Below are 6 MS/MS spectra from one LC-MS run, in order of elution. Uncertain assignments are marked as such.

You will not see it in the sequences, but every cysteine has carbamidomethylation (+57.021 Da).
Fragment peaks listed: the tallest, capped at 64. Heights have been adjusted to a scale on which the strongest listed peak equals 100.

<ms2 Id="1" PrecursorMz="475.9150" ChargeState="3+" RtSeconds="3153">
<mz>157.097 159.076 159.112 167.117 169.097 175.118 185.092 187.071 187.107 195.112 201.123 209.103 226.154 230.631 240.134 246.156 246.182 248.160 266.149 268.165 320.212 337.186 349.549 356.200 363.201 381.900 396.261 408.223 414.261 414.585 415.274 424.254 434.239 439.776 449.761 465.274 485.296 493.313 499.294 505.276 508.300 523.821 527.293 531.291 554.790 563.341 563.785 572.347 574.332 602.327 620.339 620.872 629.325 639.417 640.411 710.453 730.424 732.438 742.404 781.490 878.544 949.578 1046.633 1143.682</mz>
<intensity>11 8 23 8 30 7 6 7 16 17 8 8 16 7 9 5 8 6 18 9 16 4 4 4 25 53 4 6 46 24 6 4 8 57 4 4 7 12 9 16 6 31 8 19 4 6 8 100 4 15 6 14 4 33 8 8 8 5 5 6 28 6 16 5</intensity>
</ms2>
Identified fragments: y2 +TK at 248.160 | y5 +AAH at 527.293 | y12^2 at 620.339 | b2 +AD at 187.071 | y11-H2O^2 at 554.790 | a2 at 159.076
Interpretation: ADLGDADKIAAHTK 60% / anything else 40%
Another precursor seems to contribute: VSPPPAPAAPKPAVK/3 at m/z 476.28, with b2 at 187.107 | y2 at 246.182 | y6 at 639.417 | y7 at 710.453 | y8 at 781.490 | y9 at 878.544 | y10 at 949.578 | y11 at 1046.633 | y12 at 1143.682

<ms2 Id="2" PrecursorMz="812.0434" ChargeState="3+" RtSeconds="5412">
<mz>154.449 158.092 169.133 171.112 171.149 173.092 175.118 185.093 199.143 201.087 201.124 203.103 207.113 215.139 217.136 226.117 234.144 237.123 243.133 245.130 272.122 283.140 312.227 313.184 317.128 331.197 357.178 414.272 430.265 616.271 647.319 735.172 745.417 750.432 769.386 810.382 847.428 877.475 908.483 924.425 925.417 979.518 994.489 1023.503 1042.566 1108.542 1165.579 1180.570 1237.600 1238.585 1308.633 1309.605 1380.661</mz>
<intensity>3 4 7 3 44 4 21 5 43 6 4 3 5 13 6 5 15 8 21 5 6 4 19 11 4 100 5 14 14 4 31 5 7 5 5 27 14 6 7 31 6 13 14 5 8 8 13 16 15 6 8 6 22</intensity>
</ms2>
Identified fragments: y2 +SK at 234.144 | y3 +P at 331.197 | y4 +V at 430.265 | y6 +GC at 647.319 | y7 +Y at 810.382 | y8 +N at 924.425 | b2 +VV at 199.143 | b3 +L at 312.227 | b8 at 877.475 | b12 at 1237.600 | y3-H2O at 313.184 | a2 at 171.149 | internal-PS at 185.093 | internal-LE-CO at 215.139 | internal-LE at 243.133 | internal-GCV at 317.128
Interpretation: VVLLEGHEMGGDCLNYGCVPSK 90%
Modified residues: only the fixed ones

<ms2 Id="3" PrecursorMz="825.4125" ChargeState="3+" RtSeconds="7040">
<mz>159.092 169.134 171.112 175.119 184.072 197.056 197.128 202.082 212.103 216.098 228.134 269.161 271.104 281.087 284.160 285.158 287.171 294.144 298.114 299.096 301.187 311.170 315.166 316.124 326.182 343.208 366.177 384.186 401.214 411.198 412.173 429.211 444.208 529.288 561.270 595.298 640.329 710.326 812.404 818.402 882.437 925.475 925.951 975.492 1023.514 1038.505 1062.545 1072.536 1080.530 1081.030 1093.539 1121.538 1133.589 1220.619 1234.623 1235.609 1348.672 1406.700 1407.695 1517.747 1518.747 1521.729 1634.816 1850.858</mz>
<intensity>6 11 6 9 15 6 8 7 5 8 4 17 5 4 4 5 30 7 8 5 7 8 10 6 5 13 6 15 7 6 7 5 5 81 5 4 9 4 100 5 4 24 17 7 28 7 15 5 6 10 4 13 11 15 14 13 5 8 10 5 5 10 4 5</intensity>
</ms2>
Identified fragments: y1 +R at 175.119 | y3 +PA at 343.208 | y4 +W at 529.288 | y7 +PAD at 812.404 | y9 +HI at 1062.545 | y10 +A at 1133.589 | y11 +S at 1220.619 | y12 +W at 1406.700 | y13 +D at 1521.729 | y14 +L at 1634.816 | y18^2 at 1023.514 | y19^2 +N at 1080.530 | b3 +GSG at 202.082 | b4 +I at 315.166 | b5 +N at 429.211 | y3-NH3 at 326.182 | b3-H2O at 184.072 | b5-H2O at 411.198 | a4 at 287.171 | a5 at 401.214 | internal-PV-CO at 169.134 | internal-GI at 171.112 | internal-PV at 197.128 | internal-NP at 212.103 | internal-SQ at 216.098 | internal-IN at 228.134 | internal-PVS at 284.160 | internal-GIN at 285.158 | internal-NPV at 311.170 | internal-SQLD at 444.208 | internal-PVSQLD at 640.329 | imm. W at 159.092 | y19^2 isotope at 1081.030 | y12 isotope at 1407.695
Interpretation: GSGINPVSQLDWSAHIPADWPAR 99%
Modified residues: none

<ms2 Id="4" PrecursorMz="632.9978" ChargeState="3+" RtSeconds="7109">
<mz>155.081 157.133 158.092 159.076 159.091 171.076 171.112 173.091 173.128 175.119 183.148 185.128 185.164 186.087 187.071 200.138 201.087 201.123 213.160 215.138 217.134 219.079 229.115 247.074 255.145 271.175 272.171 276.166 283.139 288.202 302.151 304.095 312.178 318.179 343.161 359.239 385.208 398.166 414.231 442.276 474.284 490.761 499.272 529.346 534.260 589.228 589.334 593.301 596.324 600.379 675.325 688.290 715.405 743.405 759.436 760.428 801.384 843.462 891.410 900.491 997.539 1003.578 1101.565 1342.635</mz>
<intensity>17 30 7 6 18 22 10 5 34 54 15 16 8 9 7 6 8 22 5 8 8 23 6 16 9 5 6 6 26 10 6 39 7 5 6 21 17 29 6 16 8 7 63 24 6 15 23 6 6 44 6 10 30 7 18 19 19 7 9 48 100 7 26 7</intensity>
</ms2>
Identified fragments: y1 +R at 175.119 | y2 +L at 288.202 | y3 +A at 359.239 | y5 +GI at 529.346 | y6 +A at 600.379 | y7 +D at 715.405 | y8 +Q at 843.462 | y9 +G at 900.491 | y10 +P at 997.539 | y10^2 at 499.272 | b2 +DM at 247.074 | b3 +G at 304.095 | b6 +LGD at 589.228 | b7 +V at 688.290 | b8 +L at 801.384 | y1-NH3 at 158.092 | y2-NH3 at 271.175 | y10-NH3^2 at 490.761 | a2 at 219.079 | internal-PG at 155.081 | internal-IA-CO at 157.133 | internal-DA-CO at 159.076 | internal-GL at 171.112 | internal-IA at 185.128 | internal-VL-CO at 185.164 | internal-GQ at 186.087 | internal-DA at 187.071 | internal-VL at 213.160 | internal-PGQ at 283.139 | internal-MGL at 302.151 | internal-GLGD at 343.161 | internal-LGDV at 385.208 | internal-PGQD at 398.166
Interpretation: DMGLGDVLVPGQDAGIALR 99%
Modified residues: none

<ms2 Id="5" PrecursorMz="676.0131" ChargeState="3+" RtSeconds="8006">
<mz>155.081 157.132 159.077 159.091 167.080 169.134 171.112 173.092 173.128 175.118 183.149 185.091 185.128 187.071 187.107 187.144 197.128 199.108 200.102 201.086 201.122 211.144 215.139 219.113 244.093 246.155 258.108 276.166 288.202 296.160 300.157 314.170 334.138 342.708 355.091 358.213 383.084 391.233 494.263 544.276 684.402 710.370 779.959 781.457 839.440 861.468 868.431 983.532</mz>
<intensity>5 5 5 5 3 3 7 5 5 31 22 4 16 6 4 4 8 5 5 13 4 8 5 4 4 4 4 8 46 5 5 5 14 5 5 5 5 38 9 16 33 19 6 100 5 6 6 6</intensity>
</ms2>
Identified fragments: y1 +R at 175.118 | y2 +L at 288.202 | y6 at 684.402 | y6^2 at 342.708 | y7 +P at 781.457 | y7^2 at 391.233 | y9 +AM at 983.532 | b2 +EA at 201.086 | b3 +L at 314.170 | b7 at 710.370 | b3-H2O at 296.160 | a2 at 173.092 | internal-AL-CO at 157.132 | internal-AD-CO at 159.077 | internal-PI-CO at 183.149 | internal-AL at 185.128 | internal-AD at 187.071 | internal-PI at 211.144 | internal-FA at 219.113 | internal-ADA at 258.108 | internal-LAD at 300.157 | internal-FAD at 334.138 | internal-PIF at 358.213 | internal-PPLAD at 494.263 | internal-PIFAD at 544.276
Interpretation: EALADPIFADAMPPLADLR 90%
Modified residues: none

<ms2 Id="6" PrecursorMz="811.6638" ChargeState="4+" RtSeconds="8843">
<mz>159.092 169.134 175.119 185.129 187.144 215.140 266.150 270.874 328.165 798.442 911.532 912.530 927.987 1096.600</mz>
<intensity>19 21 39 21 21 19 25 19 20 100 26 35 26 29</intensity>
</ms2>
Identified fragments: y8 at 798.442 | y9 +L at 911.532 | y11 +NA at 1096.600 | y19^2 at 927.987 | internal-AL at 185.129 | internal-TL-CO at 187.144 | internal-TL at 215.140 | internal-PPA at 266.150
Interpretation: GTYQDTPPAPFTLGMEVAGTINALGTGVSHLK 60% / anything else 40%

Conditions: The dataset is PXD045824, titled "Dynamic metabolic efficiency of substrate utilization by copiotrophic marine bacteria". The study's record names Alteromonas macleodii and Ruegeria pomeroyi DSS-3. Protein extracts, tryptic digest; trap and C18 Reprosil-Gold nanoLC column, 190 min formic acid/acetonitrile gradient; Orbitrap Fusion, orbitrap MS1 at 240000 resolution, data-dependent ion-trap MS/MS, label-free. Sample details: strain: DSS-3; material: cells; medium: acetate. Protein cleavage by trypsin. Instrument used: Orbitrap Fusion.